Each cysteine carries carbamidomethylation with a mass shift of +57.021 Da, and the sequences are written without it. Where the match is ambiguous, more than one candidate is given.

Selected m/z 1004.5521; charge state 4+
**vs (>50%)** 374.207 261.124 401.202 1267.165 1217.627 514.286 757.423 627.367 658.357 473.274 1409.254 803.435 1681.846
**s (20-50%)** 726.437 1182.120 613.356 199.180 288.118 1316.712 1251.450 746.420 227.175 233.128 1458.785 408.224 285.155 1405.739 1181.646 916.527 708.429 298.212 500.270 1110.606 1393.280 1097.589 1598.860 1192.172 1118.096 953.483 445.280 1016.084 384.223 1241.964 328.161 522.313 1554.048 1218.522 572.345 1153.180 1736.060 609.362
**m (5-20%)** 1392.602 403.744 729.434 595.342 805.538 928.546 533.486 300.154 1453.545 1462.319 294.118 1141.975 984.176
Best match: ILTDALVPYLVGQVVAGAQALQLFESHAGHLGPQLFNK
ID confidence: high, 99%
Alternative assignments: none found
Formula: C186H292N48O51 | Theoretical neutral mass: 4014.1731 Da | Explained intensity: 68% | Source protein: Uroporphyrinogen decarboxylase (UROD, P06132) | Position in protein: 194-231 | Protein's organism: Homo sapiens | Precursor neutral mass: 4014.179 Da
Fragment assignments: {"y(3) +FNK": 408.224, "y(6) +PQL": 746.420, "y(7) +G": 803.435, "y(8) +L": 916.527, "y(10) +GH": 1110.606, "y(11) +A": 1181.646, "y(13) +SH": 1405.739, "y(15) +FE": 1681.846, "y(20)²⁺": 1118.096, "y(22)²⁺ +GA": 1182.120, "y(23)²⁺ +A": 1217.627, "y(24)²⁺ +V": 1267.165, "y(25)²⁺ +V": 1316.712, "y(27)²⁺ +GQ": 1409.254, "y(28)²⁺ +V": 1458.785, "b(2) +IL": 227.175, "b(5) +TDA": 514.286, "b(6) +L": 627.367, "b(7) +V": 726.437, "y(17)-NH3²⁺": 953.483, "b(6)-H2O": 609.362, "b(7)-H2O": 708.429, "a(2)": 199.180, "internal-PY-CO": 233.128, "internal-PY": 261.124, "internal-VGQ": 285.155, "internal-TDA": 288.118, "internal-DAL": 300.154, "internal-AGAQ": 328.161, "internal-PYL": 374.207, "internal-VGQV": 384.223, "internal-LTDA": 401.202, "internal-LVPY": 473.274, "internal-PYLVGQ": 658.357}

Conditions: Sample species: Homo sapiens. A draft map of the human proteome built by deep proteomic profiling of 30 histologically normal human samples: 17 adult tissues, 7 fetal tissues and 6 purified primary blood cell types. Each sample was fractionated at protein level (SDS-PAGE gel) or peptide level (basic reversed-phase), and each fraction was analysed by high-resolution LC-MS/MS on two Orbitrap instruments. Experimental condition: clinical group: histologically normal; time: fetal; material: ovary; extract: basic reversed-phase peptide fractionation; method: basic reversed-phase fractionation, LTQ Orbitrap Elite; fraction: 04. Cleaved with trypsin. Fragmented by HCD.